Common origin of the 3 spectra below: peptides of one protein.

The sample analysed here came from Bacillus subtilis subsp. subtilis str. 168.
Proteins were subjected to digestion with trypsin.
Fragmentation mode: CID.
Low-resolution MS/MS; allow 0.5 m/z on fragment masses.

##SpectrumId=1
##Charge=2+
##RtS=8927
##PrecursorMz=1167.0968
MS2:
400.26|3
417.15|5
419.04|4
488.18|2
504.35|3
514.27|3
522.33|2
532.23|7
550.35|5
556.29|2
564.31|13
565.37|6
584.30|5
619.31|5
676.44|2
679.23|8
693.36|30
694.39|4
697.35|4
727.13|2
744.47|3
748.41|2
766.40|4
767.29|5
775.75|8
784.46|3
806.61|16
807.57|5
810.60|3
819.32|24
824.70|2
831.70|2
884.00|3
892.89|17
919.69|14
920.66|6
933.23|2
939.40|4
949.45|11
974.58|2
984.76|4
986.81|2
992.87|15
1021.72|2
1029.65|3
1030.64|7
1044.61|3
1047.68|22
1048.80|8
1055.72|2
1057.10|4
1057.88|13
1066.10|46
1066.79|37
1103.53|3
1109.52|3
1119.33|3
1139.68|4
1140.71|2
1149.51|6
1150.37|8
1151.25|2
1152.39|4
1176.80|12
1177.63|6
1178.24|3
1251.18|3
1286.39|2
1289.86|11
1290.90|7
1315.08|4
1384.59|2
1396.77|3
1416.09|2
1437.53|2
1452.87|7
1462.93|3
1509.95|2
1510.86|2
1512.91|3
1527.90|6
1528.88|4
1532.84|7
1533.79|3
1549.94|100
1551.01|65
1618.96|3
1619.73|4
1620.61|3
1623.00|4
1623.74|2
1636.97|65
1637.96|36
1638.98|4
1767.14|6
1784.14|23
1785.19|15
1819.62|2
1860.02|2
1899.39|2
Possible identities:
- SDFSLFSPYLEQLIEFNKR | firm
Peak identities:
564.31,y4
693.36,y5
806.61,y6
919.69,y7
1047.68,y8
1176.80,y9
1289.86,y10
1452.87,y11
1549.94,y12
1636.97,y13
819.32,y13^2+
1784.14,y14
892.89,y14^2+
949.45,y15^2+
992.87,y16^2+
1066.10,y17^2+
550.35,b5
697.35,b6
784.46,b7
1044.61,b9
1527.90,b13
400.26,y3-NH3
676.44,y5-NH3
1029.65,y8-H2O
1030.64,y8-NH3
1618.96,y13-H2O
766.40,b7-H2O
1139.68,b10-H2O
1396.77,b12-H2O
1623.00,b14-H2O
522.33,a5
565.37,y4 M+1
694.39,y5 M+1
807.57,y6 M+1
920.66,y7 M+1
1048.80,y8 M+1
1140.71,b10-H2O M+1
1177.63,y9 M+1
1290.90,y10 M+1
1528.88,b13 M+1
1551.01,y12 M+1
1637.96,y13 M+1
1785.19,y14 M+1

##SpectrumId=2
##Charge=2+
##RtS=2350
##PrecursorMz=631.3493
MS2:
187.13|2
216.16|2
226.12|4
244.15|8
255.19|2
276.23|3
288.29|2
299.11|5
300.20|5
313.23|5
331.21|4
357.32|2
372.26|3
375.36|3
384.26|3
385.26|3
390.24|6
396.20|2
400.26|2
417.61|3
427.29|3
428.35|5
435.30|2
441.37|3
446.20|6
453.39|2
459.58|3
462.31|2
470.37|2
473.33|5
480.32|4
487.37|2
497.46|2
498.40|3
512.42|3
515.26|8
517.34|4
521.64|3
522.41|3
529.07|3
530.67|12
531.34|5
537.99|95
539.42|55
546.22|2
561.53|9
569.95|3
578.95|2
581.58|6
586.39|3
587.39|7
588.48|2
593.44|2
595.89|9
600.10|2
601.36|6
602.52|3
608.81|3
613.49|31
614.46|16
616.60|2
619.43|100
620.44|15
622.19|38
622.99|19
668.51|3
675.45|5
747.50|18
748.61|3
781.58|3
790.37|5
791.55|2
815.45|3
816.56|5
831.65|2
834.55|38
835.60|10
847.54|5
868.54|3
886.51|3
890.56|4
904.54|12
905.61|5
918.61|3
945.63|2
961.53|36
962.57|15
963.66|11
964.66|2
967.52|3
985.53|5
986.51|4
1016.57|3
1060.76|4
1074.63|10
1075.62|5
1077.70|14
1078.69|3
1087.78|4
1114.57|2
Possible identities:
- AINESKPSFIR | firm
Peak identities:
288.29,y2
435.30,y3
522.41,y4
619.43,y5
747.50,y6
834.55,y7
1077.70,y9
539.42,y9^2+
595.89,y10^2+
428.35,b4
515.26,b5
1087.78,b10
601.36,y5-H2O
816.56,y7-H2O
945.63,y8-H2O
400.26,a4
622.19,prec-H2O^2+
602.52,y5-H2O M+1
620.44,y5 M+1
748.61,y6 M+1
835.60,y7 M+1
1078.69,y9 M+1

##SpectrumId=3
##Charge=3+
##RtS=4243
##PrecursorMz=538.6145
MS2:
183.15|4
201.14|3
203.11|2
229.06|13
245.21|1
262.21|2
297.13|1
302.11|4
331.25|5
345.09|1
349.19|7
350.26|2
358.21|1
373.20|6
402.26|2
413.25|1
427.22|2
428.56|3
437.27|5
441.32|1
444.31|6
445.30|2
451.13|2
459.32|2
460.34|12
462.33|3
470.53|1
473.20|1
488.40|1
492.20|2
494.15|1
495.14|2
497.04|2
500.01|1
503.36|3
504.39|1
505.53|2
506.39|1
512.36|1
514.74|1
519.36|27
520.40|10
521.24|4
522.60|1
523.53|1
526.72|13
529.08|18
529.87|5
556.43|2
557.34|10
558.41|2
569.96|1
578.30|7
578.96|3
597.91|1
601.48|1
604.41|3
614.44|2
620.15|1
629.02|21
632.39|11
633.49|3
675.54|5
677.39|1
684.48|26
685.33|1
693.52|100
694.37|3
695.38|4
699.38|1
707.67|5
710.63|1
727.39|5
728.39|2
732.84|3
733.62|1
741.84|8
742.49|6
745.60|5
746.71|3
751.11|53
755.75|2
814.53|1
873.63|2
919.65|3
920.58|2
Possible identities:
- LDETVHPFATTLNR | firm
Peak identities:
503.36,y4
604.41,y5
675.54,y6
919.65,y8
460.34,y8^2+
529.08,y9^2+
578.30,y10^2+
629.02,y11^2+
693.52,y12^2+
751.11,y13^2+
229.06,b2
695.38,b6
684.48,y12-H2O^2+
201.14,a2
504.39,y4 M+1
920.58,y8 M+1

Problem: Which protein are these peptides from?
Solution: Carboxypeptidase 1 (ypwA, P50848).

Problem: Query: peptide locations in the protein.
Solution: SDFSLFSPYLEQLIEFNKR (124-142), LDETVHPFATTLNR (229-242), AINESKPSFIR (338-348).

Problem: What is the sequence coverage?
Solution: That is 44 of 501 residues, so 9%.